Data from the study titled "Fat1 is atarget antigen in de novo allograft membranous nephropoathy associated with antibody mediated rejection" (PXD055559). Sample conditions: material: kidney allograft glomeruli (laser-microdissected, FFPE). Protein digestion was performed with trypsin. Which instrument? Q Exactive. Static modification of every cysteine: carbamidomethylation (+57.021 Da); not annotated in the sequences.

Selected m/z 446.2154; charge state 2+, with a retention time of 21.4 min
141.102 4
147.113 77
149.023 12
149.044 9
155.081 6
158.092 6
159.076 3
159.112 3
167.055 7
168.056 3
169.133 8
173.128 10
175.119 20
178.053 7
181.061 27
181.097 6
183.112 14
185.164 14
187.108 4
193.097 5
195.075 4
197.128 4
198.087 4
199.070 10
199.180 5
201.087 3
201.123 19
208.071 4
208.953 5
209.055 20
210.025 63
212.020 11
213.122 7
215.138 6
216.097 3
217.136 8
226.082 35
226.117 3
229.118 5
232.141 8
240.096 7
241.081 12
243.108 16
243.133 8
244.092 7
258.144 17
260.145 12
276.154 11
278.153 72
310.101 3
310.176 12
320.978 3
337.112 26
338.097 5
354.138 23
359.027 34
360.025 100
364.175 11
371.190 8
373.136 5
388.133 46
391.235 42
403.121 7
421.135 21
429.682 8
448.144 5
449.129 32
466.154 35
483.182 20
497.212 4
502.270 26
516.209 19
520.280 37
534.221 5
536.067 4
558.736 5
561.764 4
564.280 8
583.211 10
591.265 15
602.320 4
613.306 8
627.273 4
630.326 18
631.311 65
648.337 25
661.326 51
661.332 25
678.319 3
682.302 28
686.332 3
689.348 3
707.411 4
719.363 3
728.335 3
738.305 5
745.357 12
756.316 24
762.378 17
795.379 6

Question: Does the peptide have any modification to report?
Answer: No, none to report.

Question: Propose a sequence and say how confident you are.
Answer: ENQELMK
Confidence: very high
Lower-ranked matches: nothing close

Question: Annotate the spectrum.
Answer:
y1: 147.113
a2: 216.097
b2-H2O: 226.082
b2: 244.092
y2: 278.153
b3-H2O: 354.138
internal QEL: 371.190
y3: 391.235
b4-H2O: 483.182
y4-H2O: 502.270
y4: 520.280
y5-H2O: 630.326
y5-NH3: 631.311
y5: 648.337
y6-NH3: 745.357
y6: 762.378

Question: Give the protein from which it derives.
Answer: Nestin (NES, P48681), residues 631 to 637.

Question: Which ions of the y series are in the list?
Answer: y1, y2, y3, y4, y5 and y6.

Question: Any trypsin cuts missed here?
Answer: None were missed.

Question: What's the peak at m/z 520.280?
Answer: m/z 520.280, ion y4, the last 4 residues (ELMK), charge 1+.